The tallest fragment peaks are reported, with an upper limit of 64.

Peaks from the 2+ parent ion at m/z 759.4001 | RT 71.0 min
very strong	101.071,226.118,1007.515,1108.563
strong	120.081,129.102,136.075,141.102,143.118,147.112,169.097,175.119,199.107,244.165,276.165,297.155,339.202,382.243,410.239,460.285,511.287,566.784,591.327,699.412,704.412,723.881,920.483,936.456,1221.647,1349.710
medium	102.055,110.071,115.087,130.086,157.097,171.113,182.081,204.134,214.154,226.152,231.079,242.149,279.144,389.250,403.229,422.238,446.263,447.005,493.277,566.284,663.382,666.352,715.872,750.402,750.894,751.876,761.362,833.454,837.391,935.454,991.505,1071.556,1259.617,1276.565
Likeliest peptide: APQLTSSELMAITR (almost certain, 99%)
PTMs: none | Calculated mass: 1516.7919 Da | Bonds covered: 13 of 13 | Source protein: Alpha-fetoprotein (AFP, P02771) | Location: 439-452 | Measured neutral mass: 1516.786 Da
Fragment matches: 101.071 imm. Q | 1108.563 y10+ | 1007.515 y9+ | 226.118 int. PQ | 1221.647 y11+ | 297.155 b3+ | 410.239 b4+ | 141.102 a2+ | 920.483 y8+ | 723.881 y13++ | 339.202 int. PQL | 169.097 b2+ | 276.165 y2+ | 460.285 y4+ | 591.327 y5+ | 382.243 a4+ | 704.412 y6+ | 175.119 y1+ | 1349.710 y12+ | 511.287 b5+ | 833.454 y7+ | 389.250 y3+ | 666.352 y12-H2O++ | 214.154 int. QL-CO | 242.149 int. QL | 102.055 imm. E | 279.144 b3-H2O+ | 750.894 precursor-NH3++ | 493.277 b5-H2O+ | 750.402 precursor-H2O++

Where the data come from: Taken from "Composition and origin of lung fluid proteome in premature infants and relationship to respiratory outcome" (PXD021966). Species of origin: Homo sapiens. Sample details: material: blood plasma; clinical group: intubated premature infant with lung injury. The sample was digested using trypsin. Measured on Q Exactive (HCD).